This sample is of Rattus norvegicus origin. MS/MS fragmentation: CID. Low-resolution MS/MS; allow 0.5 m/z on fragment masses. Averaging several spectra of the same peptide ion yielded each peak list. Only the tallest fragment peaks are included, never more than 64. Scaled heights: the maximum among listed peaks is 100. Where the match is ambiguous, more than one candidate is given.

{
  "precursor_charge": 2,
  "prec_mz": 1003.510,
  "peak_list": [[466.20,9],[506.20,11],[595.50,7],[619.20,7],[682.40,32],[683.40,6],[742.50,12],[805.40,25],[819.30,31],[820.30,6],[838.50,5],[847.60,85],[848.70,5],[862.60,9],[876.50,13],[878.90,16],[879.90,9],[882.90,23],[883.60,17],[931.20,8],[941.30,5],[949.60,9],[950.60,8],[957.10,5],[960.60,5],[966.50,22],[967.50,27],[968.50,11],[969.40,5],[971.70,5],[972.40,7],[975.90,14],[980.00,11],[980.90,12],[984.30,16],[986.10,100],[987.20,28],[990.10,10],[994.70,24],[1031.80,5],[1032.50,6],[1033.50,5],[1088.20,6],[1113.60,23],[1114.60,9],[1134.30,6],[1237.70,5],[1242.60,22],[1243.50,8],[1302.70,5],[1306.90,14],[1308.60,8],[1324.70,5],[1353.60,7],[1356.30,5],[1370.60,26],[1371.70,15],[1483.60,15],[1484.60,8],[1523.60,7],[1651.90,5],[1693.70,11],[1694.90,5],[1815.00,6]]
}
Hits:
1. QLAPIIQEFFHSEQYR [99%]
Matched intensity: 48% | Backbone bonds with an ion: 11 of 15 | Residues the ladder does not order: Q1-L2, P4-I5, Q14-R16
Annotated peaks:
847.60	y13++
682.40	y5
819.30	y6
1370.60	y10
994.70	prec-H2O++
882.90	y14++
1113.60	y8
966.50	y7
1242.60	y9
1371.70	y10 M+1
1483.60	y11
876.50	b8-NH3
742.50	y11++
506.20	b5-NH3
1114.60	y8 M+1
466.20	y3
1243.50	y9 M+1
1484.60	y11 M+1
595.50	y4
1353.60	y10-NH3
820.30	y6 M+1
683.40	y5 M+1
1815.00	b15-NH3
1324.70	b11
838.50	y13-H2O++
1651.90	b14-NH3